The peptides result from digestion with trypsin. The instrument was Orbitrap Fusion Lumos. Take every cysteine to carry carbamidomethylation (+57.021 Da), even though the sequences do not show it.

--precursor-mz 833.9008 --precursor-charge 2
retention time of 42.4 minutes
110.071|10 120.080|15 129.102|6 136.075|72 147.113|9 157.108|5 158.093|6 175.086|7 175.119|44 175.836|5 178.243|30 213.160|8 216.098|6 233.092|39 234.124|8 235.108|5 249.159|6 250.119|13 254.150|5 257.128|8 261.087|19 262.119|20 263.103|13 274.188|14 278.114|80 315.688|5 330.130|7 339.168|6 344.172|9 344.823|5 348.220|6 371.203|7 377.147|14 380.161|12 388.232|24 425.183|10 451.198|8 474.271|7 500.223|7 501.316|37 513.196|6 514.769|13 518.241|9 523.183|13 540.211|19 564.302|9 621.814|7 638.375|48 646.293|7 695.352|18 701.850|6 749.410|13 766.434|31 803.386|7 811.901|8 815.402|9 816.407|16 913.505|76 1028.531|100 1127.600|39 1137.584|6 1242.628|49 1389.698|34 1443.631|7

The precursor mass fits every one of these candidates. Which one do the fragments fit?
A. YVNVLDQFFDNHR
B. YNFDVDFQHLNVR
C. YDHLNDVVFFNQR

Option B. Series b and y, matched ions: 1 for A, 18 for B and 1 for C.

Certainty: 0.99
Assigned peaks: 175.119 -> y1, 274.188 -> y2, 388.232 -> y3, 501.316 -> y4, 638.375 -> y5, 766.434 -> y6, 913.505 -> y7, 1028.531 -> y8, 514.769 -> y8 2+, 1127.600 -> y9, 564.302 -> y9 2+, 1242.628 -> y10, 621.814 -> y10 2+, 1389.698 -> y11, 695.352 -> y11 2+, 278.114 -> b2, 425.183 -> b3, 540.211 -> b4, 157.108 -> y1-H2O, 158.093 -> y1-NH3, 371.203 -> y3-NH3, 749.410 -> y6-NH3, 261.087 -> b2-NH3, 523.183 -> b4-NH3, 250.119 -> a2, 234.124 -> internal NF-CO, 235.108 -> internal FD-CO, 262.119 -> internal NF, 263.103 -> internal FD, 330.130 -> internal DVD, 377.147 -> internal NFD, 110.071 -> H immonium, 120.080 -> F immonium, 136.075 -> Y immonium